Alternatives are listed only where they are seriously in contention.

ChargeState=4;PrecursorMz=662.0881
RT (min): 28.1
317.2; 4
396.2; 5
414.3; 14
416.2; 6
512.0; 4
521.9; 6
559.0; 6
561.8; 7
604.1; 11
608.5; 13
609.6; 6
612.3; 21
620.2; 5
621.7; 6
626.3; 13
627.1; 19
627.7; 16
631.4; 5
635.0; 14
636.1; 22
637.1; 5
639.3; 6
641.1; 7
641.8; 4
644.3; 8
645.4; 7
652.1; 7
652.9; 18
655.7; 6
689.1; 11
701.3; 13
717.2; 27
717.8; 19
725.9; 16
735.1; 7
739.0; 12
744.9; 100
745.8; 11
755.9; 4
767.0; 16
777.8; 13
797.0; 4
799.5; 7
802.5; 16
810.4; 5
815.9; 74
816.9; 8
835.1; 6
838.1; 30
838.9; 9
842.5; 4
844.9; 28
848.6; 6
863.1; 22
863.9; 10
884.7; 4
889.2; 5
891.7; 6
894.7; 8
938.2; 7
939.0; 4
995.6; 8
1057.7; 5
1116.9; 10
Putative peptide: LSGGVGGQDSIAAVGVAAHETGHAIQDK
Reliability: firm, 99%
Elemental formula: C111H181N35O40 | Calculated mass: 2644.3205 Da | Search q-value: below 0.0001 | Neutral mass: 2644.323 Da | Order not fixed by the main ion series: S2-G4, G7-Q8, V16-A17, H19-E20, T21-K28
Ions assigned:
604.1,y11^2
689.1,y13^2
717.2,y14^2
767.0,y15^2
802.5,y16^2
838.1,y17^2
894.7,y18^2
938.2,y19^2
995.6,y20^2
725.9,y22^3
1116.9,y23^2
744.9,y23^3
777.8,y24^3
844.9,y27^3
414.3,b5
755.9,b18^2
889.2,b20^2
396.2,b5-18

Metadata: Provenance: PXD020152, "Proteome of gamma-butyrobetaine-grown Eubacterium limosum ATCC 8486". The sample is from Eubacterium limosum. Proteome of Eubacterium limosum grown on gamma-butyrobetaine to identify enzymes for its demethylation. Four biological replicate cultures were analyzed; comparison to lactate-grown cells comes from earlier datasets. Recorded for this sample: strain: ATCC 8486; genome: CP019962.1; material: cells; treatment: gamma-butyrobetaine as growth substrate; dose: 50 mM; medium: defined anaerobic low salt medium. The proteins underwent trypsin digestion. Note that the instrument was Orbitrap Fusion. Expect fragment mass errors of up to 0.5 m/z.